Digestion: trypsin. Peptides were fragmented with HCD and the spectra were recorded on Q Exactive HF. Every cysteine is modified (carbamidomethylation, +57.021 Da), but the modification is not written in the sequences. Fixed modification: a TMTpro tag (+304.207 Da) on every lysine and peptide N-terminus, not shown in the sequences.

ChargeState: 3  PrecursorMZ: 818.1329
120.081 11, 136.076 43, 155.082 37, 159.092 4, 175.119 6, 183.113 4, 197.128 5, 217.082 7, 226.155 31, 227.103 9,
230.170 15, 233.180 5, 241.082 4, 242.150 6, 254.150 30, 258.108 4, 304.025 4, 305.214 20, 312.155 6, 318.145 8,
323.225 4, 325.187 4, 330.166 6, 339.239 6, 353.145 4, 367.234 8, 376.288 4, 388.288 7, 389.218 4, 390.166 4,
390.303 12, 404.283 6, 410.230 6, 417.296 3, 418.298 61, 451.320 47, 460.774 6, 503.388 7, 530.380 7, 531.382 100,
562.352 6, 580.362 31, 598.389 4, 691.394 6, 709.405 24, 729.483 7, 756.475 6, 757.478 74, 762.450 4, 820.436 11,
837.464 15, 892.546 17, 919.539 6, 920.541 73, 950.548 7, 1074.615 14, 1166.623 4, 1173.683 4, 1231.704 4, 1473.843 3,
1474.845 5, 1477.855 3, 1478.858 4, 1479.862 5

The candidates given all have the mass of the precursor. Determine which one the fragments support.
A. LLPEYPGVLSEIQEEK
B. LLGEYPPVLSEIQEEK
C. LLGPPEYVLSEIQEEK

Choice A (LLPEYPGVLSEIQEEK).

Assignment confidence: 0.99
Fragment assignments: immonium Y at 136.076, internal PG at 155.082, internal SE at 217.082, internal PE at 227.103, internal IQ at 242.150, internal PGV at 254.150, internal QE at 258.108, intact tag at 305.214, internal LSE-H2O at 312.155, internal YPG at 318.145, internal LSE at 330.166, internal PGVL at 367.234, internal PEY at 390.166, a1 at 390.303, y4-H2O 2+ at 410.230, b1 at 418.298, y1 at 451.320, a2 at 503.388, b2 at 531.382, y2-H2O at 562.352, y2 at 580.362, y3-H2O at 691.394, y3 at 709.405, a4 at 729.483, b4 at 757.478, y4-NH3 at 820.436, y4 at 837.464, a5 at 892.546, b5 at 920.541, y5 at 950.548, b7 at 1074.615, y7 at 1166.623, b8 at 1173.683